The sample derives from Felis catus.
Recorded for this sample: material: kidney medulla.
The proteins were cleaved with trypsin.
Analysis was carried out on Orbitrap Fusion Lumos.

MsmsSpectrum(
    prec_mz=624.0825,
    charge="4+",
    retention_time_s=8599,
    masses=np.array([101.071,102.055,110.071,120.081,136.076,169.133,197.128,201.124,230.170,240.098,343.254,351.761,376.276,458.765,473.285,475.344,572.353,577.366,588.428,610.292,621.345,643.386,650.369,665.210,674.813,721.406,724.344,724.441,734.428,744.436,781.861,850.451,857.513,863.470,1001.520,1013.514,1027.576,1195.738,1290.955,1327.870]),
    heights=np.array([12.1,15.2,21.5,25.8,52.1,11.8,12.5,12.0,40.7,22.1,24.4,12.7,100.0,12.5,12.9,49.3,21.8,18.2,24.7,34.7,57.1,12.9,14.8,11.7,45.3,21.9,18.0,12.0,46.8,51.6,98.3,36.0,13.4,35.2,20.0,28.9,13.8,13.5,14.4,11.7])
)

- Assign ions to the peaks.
  376.276  y1
475.344  y2
588.428  y3
343.254  b1
577.366  b3
724.441  b4
610.292  b8++
674.813  b9++
724.344  b10++
781.861  b11++
102.055  imm(E)
110.071  imm(H)
120.081  imm(F)
136.076  imm(Y)
230.170  tag ion

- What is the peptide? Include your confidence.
  #1 (tmt)-IPHFGYC(cam)DEVDLTELVK(tmt) (0.99)

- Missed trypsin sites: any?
  Missed cleavages: none.

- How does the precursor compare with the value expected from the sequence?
  Theoretical m/z = 624.0829, thus error = -0.7 ppm.

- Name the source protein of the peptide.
  Dihydrolipoamide acetyltransferase component of pyruvate dehydrogenase complex (DBT, A0ABI7YYP4), residues 280 to 296.